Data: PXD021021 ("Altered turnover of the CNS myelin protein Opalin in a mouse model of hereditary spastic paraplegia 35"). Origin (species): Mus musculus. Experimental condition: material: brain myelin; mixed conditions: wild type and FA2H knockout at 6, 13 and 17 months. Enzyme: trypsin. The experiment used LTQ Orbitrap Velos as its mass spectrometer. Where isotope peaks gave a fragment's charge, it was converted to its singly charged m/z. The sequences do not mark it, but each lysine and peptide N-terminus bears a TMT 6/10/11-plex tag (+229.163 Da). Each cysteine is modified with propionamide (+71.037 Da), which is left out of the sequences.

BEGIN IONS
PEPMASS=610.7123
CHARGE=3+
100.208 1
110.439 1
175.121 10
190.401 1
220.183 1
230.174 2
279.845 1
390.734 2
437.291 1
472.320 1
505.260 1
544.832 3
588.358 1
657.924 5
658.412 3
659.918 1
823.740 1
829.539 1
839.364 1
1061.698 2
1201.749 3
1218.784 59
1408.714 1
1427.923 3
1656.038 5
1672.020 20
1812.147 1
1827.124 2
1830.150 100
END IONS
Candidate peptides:
- GKTQSQLLIIDR - very likely
Modified residues: only the fixed ones | Elemental formula: C75[13C]8H146N20[15N]2O23 | Calculated monoisotopic mass: 1829.1140 Da | Intensity explained: 56% | Bond coverage: 6 of 11 | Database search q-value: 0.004 | Residues whose order the peaks leave open: G1-Q4, S5-Q6, I10-D11
Fragment matches:
1830.150	p
175.121	y1
657.924	b8 2+
1656.038	b11
1201.749	b7
544.832	b6 2+
1427.923	b9
230.174	intact tag
437.291	b4 2+